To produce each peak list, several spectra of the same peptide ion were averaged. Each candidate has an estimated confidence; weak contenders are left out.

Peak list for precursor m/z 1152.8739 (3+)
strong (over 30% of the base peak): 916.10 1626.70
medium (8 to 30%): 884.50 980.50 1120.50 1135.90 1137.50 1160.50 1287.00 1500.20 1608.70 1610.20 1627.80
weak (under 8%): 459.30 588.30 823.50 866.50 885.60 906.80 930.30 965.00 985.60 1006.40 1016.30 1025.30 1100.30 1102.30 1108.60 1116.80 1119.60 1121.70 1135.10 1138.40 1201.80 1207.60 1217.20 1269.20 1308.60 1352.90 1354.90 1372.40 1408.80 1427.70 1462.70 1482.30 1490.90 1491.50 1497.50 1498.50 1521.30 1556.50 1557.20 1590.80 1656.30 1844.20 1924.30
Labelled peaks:
459.30	y4
884.50	y8
885.60	y8 M+1
916.10	y17^2
980.50	y18^2
985.60	y9
1006.40	b10-18
1120.50	b11-17
1121.70	b11-17 M+1
1137.50	b11
1138.40	b11 M+1
1160.50	y22^2
1207.60	b12-17
1217.20	y23^2
1287.00	b25^2
1308.60	b13-17
1462.70	y13
1490.90	b29-18^2
1557.20	b30^2
1608.70	b16-18
1626.70	b16
1627.80	b16 M+1
Putative peptide: SQSNSTFSNAISTTAEPSIAM[+15.9949]NDTTPQTVNPTK [very likely]
Elemental formula: C142H230N40O58S | Explained intensity: 66% | Bonds covered: 9 of 32 | Source protein: Vacuolar protein sorting-associated protein 28 homolog (vps28, O13872) | Residues: 112-144 | Organism: Schizosaccharomyces pombe

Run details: The sample comes from Schizosaccharomyces pombe. Fragment ions were generated by CID. Fragment masses are of low resolution, good to about 0.5 m/z.